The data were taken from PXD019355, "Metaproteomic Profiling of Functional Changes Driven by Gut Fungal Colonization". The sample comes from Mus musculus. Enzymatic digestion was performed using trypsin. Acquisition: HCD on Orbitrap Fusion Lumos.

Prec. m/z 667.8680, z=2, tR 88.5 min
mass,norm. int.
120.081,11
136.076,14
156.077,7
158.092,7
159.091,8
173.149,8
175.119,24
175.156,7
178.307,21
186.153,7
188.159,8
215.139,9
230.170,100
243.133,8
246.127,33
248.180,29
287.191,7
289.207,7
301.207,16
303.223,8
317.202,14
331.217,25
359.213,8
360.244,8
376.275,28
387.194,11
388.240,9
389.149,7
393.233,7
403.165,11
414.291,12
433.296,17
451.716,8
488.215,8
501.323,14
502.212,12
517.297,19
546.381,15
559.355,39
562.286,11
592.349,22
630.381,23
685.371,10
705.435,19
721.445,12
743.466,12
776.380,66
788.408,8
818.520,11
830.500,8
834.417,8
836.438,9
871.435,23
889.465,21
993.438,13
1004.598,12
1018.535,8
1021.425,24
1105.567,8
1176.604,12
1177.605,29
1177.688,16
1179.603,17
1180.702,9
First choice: (tmt)-SALC(cam)DLLGTR, 0.99
PTMs: a TMT 6/10/11-plex tag on the N-terminus and carbamidomethylation on C4
Mass error: -0.9 ppm
Intensity explained: 33%
Backbone bonds with an ion: 6 of 9
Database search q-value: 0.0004
From protein: Protein transport protein Sec31A (Sec31a, Q3UPL0)
Location: 665-674
Protein's organism: Mus musculus
Precursor neutral mass: 1333.721 Da
Cleavage: one end was not made by the enzyme
Order taken from the database: C4-D5, L7-T9
Assignments: y1 +R 175.119 | y5 559.355 | y7 +C(cam)D 834.417 | y9 +AL 1018.535 | b1 +(tmt)-S 317.202 | b2 +A 388.240 | b3 +L 501.323 | b5 +C(cam)D 776.380 | b6 +L 889.465 | y1-NH3 158.092 | a1 289.207 | a2 360.244 | int(LC(cam)D) 389.149 | intact tag 230.170